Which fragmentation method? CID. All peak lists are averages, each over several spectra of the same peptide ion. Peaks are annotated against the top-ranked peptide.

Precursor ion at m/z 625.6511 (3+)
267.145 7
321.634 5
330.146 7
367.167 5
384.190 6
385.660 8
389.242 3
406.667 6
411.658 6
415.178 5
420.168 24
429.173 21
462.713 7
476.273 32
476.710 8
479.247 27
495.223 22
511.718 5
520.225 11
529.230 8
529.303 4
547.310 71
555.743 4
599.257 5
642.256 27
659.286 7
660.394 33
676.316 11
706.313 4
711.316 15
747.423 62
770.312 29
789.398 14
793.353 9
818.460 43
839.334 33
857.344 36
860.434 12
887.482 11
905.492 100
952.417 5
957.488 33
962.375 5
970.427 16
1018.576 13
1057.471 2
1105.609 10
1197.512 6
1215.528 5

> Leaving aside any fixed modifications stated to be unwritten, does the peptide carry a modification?
Yes, list oxidation on M5.

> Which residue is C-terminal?
R (arginine).

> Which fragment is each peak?
m/z 389.242: y3
m/z 476.273: y4
m/z 547.310: y5
m/z 660.394: y6
m/z 747.423: y7
m/z 818.460: y8
m/z 905.492: y9
m/z 1018.576: y10
m/z 1105.609: y11
m/z 367.167: b3
m/z 495.223: b4
m/z 642.256: b5
m/z 321.634: b5(2+)
m/z 770.312: b6
m/z 385.660: b6(2+)
m/z 857.344: b7
m/z 429.173: b7(2+)
m/z 970.427: b8
m/z 529.230: b9(2+)
m/z 1215.528: b11
m/z 529.303: y5-H2O
m/z 887.482: y9-H2O
m/z 860.434: y16-H2O(2+)
m/z 706.313: b6-CH4SO
m/z 793.353: b7-CH4SO
m/z 839.334: b7-H2O
m/z 420.168: b7-H2O(2+)
m/z 952.417: b8-H2O
m/z 476.710: b8-H2O(2+)
m/z 520.225: b9-H2O(2+)
m/z 555.743: b10-H2O(2+)
m/z 1197.512: b11-H2O
m/z 599.257: b11-H2O(2+)

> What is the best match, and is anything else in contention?
HTQQM[Oxidation]QSISASLASLTR (0.99)

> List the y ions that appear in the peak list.
y3, y4, y5, y6, y7, y8, y9, y10 and y11.

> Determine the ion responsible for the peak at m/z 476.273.
For m/z 476.273, the assignment is y4: the last 4 residues (SLTR), charge 1+.